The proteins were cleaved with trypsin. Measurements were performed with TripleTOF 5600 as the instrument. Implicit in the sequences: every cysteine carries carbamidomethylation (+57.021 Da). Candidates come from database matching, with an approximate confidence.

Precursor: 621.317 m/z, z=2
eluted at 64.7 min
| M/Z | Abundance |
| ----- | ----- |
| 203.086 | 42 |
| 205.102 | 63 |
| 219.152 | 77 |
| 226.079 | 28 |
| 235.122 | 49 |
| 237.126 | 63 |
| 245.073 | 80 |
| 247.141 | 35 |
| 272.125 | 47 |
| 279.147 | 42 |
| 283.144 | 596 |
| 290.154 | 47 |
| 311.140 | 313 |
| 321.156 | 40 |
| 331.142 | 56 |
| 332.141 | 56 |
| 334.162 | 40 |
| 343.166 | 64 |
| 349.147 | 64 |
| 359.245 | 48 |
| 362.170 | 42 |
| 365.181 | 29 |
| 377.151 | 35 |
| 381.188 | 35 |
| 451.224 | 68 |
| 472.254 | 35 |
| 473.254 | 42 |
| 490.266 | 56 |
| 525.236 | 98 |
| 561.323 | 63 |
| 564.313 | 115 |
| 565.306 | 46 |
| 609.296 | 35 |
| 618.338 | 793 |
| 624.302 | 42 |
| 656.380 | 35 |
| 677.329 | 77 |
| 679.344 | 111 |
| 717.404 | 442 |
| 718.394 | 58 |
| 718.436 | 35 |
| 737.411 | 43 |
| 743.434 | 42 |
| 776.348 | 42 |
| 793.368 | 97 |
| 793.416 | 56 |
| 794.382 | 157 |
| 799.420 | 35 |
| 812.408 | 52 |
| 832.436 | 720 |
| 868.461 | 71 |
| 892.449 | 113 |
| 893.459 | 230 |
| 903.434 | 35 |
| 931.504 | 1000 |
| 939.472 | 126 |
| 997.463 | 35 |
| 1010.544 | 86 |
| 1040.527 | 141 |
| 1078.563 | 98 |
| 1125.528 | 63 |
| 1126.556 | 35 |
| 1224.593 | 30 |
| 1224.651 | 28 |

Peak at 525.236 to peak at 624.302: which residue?
Measured gap 99.066 versus residue mass 99.068: a match to valine (V).

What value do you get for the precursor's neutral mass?
1240.619 Da, found by subtracting 1.00728 from the m/z and multiplying the difference by 2.

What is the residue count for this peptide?
Its length is 11 residues.

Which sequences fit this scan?
- YFVDVGAMAIR - 0.99

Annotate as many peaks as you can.
203.086: internal AM; 272.125: internal DVG; 283.144: a(2); 311.140: b(2); 331.142: internal GAMA; 359.245: y(3); 362.170: internal FVD; 473.254: y(4)-NH3; 525.236: b(4); 561.323: y(5); 618.338: y(6); 624.302: b(5); 717.404: y(7); 832.436: y(8); 931.504: y(9); 1078.563: y(10)

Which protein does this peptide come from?
T-complex protein 1 subunit alpha (tcp1, A0A060Y028), residues 302 to 312.

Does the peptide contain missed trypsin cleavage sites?
No missed sites.

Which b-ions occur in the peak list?
b2, b4 and b5.